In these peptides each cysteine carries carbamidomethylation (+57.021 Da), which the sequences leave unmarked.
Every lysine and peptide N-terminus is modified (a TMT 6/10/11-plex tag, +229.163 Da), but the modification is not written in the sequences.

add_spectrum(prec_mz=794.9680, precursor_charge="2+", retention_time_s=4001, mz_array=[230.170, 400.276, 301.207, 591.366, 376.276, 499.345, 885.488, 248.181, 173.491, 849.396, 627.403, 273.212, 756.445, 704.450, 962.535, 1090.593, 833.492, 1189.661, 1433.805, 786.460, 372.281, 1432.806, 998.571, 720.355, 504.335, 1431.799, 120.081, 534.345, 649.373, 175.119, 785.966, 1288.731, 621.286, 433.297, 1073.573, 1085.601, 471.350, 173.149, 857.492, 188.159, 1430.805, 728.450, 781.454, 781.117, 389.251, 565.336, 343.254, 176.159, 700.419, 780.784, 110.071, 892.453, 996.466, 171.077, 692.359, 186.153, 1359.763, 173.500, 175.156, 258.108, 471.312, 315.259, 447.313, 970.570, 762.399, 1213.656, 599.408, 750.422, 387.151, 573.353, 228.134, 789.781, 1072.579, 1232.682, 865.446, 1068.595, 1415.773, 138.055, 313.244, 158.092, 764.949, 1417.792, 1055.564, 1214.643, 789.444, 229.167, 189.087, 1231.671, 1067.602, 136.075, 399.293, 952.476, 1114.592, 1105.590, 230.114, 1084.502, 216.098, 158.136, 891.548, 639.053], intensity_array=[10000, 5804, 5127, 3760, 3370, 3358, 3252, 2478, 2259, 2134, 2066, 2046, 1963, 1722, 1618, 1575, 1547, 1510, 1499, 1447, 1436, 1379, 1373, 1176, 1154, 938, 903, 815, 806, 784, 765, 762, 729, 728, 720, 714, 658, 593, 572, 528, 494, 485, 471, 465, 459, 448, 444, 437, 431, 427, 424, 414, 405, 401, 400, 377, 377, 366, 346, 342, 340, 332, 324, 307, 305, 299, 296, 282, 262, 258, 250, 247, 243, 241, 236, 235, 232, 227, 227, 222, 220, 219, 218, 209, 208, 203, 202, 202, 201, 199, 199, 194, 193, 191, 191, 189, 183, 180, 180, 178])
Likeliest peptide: AVVQEEISQK
Assignment confidence: high
Share of listed intensity explained: 66%; Observed mass: 1587.921 Da
Interpreted peaks: internal SQ = 216.098 | internal VQ = 228.134 | internal QE-28 = 230.114 | whole tag = 230.170 | internal QE = 258.108 | a1 = 273.212 | b1 = 301.207 | a2 = 372.281 | y1 = 376.276 | internal QEE = 387.151 | b2 = 400.276 | a3 = 471.350 | b3 = 499.345 | y2 = 504.335 | y3-18 = 573.353 | y3 = 591.366 | a4 = 599.408 | b4 = 627.403 | y4 = 704.450 | a5 = 728.450 | b5 = 756.445 | parent-18^2 = 785.966 | parent-17^2 = 786.460 | y5 = 833.492 | a6 = 857.492 | b6 = 885.488 | y6 = 962.535 | a7 = 970.570 | b7 = 998.571 | b8-18 = 1067.602 | y7-18 = 1072.579 | y7-17 = 1073.573 | b8 = 1085.601 | y7 = 1090.593 | y8 = 1189.661 | b9 = 1213.656 | y9 = 1288.731

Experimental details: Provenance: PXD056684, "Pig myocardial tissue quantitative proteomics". The sample material stems from Sus scrofa domesticus. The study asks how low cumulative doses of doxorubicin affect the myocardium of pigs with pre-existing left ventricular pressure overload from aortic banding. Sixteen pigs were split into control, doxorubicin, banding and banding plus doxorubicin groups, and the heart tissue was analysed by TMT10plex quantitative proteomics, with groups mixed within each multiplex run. Sample conditions: strain: Large White; material: myocardial tissue. The enzyme used for digestion was trypsin. Instrument: Orbitrap Fusion, HCD.